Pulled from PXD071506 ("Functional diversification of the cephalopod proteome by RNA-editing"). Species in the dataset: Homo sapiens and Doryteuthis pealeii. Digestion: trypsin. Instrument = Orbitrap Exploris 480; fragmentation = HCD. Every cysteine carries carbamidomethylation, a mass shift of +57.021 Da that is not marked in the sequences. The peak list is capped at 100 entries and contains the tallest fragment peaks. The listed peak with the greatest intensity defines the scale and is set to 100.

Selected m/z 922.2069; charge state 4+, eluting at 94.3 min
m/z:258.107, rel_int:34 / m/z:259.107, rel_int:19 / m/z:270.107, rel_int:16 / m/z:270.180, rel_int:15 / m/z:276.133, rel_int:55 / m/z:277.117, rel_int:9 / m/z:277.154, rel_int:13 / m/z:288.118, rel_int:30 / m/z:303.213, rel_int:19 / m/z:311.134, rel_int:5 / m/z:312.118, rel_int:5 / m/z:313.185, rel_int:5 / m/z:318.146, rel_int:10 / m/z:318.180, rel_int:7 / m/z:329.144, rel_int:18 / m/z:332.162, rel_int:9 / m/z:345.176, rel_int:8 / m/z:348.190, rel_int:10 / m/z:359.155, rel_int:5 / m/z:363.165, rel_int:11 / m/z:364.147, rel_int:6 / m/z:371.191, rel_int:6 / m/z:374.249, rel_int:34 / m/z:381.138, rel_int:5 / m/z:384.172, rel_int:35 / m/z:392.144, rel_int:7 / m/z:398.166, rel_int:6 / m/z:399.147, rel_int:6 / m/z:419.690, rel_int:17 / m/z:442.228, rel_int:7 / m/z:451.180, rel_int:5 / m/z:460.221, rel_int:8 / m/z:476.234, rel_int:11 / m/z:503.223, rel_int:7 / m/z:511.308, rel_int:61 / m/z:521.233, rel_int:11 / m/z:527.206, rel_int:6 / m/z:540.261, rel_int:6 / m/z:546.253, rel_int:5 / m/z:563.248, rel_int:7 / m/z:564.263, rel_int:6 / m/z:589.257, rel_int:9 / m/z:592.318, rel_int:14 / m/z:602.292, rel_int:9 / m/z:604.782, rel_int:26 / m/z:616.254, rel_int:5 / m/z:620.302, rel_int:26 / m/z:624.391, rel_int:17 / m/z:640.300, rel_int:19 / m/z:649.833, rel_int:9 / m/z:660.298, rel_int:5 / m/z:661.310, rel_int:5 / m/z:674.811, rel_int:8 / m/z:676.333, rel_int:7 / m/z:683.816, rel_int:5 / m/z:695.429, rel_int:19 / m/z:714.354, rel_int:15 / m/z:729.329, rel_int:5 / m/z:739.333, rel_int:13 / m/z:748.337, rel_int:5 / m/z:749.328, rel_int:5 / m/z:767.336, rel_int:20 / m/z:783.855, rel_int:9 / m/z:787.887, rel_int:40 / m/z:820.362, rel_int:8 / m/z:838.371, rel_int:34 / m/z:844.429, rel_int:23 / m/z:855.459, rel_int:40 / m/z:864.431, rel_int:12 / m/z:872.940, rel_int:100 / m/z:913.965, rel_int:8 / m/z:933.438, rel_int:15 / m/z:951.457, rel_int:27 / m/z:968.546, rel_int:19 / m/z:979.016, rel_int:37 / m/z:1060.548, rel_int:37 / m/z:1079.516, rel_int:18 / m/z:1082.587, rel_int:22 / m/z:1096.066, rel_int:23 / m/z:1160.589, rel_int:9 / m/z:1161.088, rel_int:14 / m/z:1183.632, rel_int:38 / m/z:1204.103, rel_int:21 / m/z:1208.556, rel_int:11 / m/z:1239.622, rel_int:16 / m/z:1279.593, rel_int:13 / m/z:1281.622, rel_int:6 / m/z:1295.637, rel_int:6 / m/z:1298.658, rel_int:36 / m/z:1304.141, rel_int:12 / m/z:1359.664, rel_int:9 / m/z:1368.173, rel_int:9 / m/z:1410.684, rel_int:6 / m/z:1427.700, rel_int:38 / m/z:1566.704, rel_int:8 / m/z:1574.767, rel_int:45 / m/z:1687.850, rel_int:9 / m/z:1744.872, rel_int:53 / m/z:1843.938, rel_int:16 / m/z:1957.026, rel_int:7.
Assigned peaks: 303.213 y2, 374.249 y3, 511.308 y4, 624.391 y5, 695.429 y6, 855.459 y7, 968.546 y8, 1082.587 y9, 1183.632 y10, 592.318 y10++, 1298.658 y11, 649.833 y11++, 1427.700 y12, 714.354 y12++, 1574.767 y13, 787.887 y13++, 1687.850 y14, 844.429 y14++, 1744.872 y15, 872.940 y15++, 1843.938 y16, 1957.026 y17, 979.016 y17++, 1060.548 y18++, 1096.066 y19++, 1160.589 y20++, 1204.103 y21++, 1239.622 y22++, 1304.141 y23++, 1368.173 y24++, 276.133 b2, 363.165 b3, 521.233 b5, 620.302 b6, 767.336 b7, 838.371 b8, 951.457 b9, 1079.516 b10, 1208.556 b11, 1279.593 b12, 1566.704 b15, 1281.622 y11-NH3, 1410.684 y12-NH3, 864.431 y15-NH3++, 913.965 y16-NH3++, 1295.637 y23-NH3++, 1359.664 y24-NH3++, 259.107 b2-NH3, 503.223 b5-H2O, 602.292 b6-H2O, 749.328 b7-H2O, 820.362 b8-H2O, 933.438 b9-H2O, 258.107 int(QE), 270.107 int(EAS-H2O), 270.180 int(LVG), 277.117 int(FE), 277.154 int(YL), 288.118 int(EAS), 311.134 int(QEA-H2O), 313.185 int(ALQ), 318.146 int(AVM[+15.9949]), 318.180 int(GLF), 329.144 int(QEA), 332.162 int(M[+15.9949]AL), 345.176 int(SSAV), 348.190 int(AYL), 359.155 int(ASEA), 364.147 int(EAY), 371.191 int(LQE), 392.144 int(FED), 442.228 int(ALQE), 451.180 int(SEAY), 460.221 int(M[+15.9949]ALQ), 1161.088 y20++ isotope
Leading candidate: FQSSAVM[+15.9949]ALQEASEAYLVGLFEDTNLCAIHAKR (0.99)
Formula: C161H253N43O52S2; Bond coverage: 29 of 32; Residues the ladder does not order: F1-Q2, S4-A5, K32-R33